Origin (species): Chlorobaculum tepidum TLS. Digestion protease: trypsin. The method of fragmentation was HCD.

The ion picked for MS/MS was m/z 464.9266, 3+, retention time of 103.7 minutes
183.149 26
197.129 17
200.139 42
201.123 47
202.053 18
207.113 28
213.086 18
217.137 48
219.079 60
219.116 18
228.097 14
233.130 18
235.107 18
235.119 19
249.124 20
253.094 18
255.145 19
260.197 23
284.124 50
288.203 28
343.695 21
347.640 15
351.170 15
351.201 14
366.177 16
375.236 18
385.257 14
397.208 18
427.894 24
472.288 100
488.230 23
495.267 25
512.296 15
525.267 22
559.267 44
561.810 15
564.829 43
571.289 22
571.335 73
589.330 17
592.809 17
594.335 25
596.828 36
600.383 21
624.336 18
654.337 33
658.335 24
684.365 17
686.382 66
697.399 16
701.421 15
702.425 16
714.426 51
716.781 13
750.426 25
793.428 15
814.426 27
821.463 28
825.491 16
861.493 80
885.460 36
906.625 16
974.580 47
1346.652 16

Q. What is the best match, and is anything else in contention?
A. TVAM[+15.9949]IFNKPSLR
Confidence in the match: 99%

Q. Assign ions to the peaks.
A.
201.123	b2
288.203	y2
375.236	y3
472.288	y4
564.829	y10-CH4SO²⁺
596.828	y10²⁺
600.383	y5
697.399	y6-NH3
714.426	y6
861.493	y7
974.580	y8
Further peaks fit a co-eluting peptide: LPADIAGVVAHGM[+15.9949]K, charge 3, m/z 465.59; its peaks: y3 351.170, b4 397.208, y4 488.230, y5 559.267, y6 658.335, y8 814.426, y9 885.460